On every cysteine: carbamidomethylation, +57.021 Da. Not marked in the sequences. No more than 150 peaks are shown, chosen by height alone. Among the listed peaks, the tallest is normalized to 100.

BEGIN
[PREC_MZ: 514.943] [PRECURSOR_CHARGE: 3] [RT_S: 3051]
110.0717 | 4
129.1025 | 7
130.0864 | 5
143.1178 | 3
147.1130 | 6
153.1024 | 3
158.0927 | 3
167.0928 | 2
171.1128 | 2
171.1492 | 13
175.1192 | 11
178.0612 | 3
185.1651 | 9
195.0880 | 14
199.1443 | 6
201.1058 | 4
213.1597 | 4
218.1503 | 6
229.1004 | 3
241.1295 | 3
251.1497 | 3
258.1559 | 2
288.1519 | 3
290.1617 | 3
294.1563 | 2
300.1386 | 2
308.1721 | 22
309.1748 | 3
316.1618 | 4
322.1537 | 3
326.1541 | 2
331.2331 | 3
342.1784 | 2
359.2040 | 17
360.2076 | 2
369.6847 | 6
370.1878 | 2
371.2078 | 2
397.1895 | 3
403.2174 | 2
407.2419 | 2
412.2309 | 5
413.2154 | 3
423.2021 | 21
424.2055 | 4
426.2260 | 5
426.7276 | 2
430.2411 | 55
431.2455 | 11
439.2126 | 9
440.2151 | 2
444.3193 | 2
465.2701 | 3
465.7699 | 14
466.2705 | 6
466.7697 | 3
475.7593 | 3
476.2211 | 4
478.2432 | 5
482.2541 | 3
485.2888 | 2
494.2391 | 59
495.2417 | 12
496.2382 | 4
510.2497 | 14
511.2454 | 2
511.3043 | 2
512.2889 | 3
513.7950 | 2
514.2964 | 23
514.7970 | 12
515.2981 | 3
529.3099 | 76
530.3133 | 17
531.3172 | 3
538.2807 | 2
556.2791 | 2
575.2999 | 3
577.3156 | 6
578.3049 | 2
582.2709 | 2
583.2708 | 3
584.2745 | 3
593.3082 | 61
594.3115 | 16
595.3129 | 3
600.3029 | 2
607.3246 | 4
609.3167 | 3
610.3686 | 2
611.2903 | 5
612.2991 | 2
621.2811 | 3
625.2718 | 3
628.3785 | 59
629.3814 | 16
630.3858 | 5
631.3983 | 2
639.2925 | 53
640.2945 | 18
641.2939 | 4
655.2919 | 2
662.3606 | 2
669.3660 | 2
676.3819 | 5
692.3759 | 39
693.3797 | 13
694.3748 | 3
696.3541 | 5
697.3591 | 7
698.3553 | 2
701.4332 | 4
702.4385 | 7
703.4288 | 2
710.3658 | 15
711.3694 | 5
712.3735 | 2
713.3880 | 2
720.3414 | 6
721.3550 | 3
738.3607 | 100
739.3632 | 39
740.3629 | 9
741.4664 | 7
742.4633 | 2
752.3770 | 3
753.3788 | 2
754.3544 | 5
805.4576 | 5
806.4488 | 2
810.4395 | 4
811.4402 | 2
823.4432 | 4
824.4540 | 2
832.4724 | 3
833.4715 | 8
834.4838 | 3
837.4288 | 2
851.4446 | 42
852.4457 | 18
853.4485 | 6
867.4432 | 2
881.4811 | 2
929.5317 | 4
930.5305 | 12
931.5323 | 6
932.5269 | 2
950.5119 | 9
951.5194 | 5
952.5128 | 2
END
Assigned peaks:
110.07	Imm-H
143.12	internal VA-CO
158.09	y1-NH3
167.09	a2
171.11	internal VA
171.15	internal VV-CO
175.12	y1
185.17	internal VI-CO
195.09	b2
199.14	internal VV
213.16	internal VI
251.15	internal HL
258.16	y2-CH4SO
288.15	y5-H2O(2+)
290.16	b3-H2O
308.17	b3
309.17	b3 13C
322.15	y2
359.20	y3-CH4SO
360.21	y3-CH4SO 13C
369.68	b7(2+)
370.19	b7(2+) 13C
423.20	y3
424.21	y3 13C
426.23	b8(2+)
426.73	b8(2+) 13C
430.24	y4-CH4SO
431.25	y4-CH4SO 13C
439.21	b4
440.22	b4 13C
475.76	b9(2+)
482.25	a5
494.24	y4
495.24	y4 13C
510.25	b5
529.31	y5-CH4SO
530.31	y5-CH4SO 13C
531.32	y5-CH4SO 13C2
575.30	y5-H2O
593.31	y5
594.31	y5 13C
595.31	y5 13C2
609.32	y11-H2O(2+)
621.28	b6-H2O
628.38	y6-CH4SO
629.38	y6-CH4SO 13C
630.39	y6-CH4SO 13C2
639.29	b6
640.29	b6 13C
641.29	b6 13C2
692.38	y6
693.38	y6 13C
710.37	a7
711.37	a7 13C
712.37	a7 13C2
738.36	b7
739.36	b7 13C
740.36	b7 13C2
741.47	y7-CH4SO
742.46	y7-CH4SO 13C
805.46	y7
851.44	b8
852.45	b8 13C
853.45	b8 13C2
950.51	b9
951.52	b9 13C
Plausible peptides: {"GHLMAEVIVVATM(+15.99)R": "high"}
Modifications: oxidation on M13; Molecular formula: C66H115N19O19S2; Calculated mass: 1541.8058 Da
Likely interfering peptide: PPMAWLLAK, 2+, precursor 513.80. Ions: y1 147.11, y2 218.15, b3 326.15, y3 331.23, b4 397.19, y4 444.32, b5 583.27, b6 696.35, y6 701.43, y7 832.47, y8 929.53

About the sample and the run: The sample derives from Homo sapiens. Proteolysis was carried out with trypsin. Spectra were acquired by HCD fragmentation.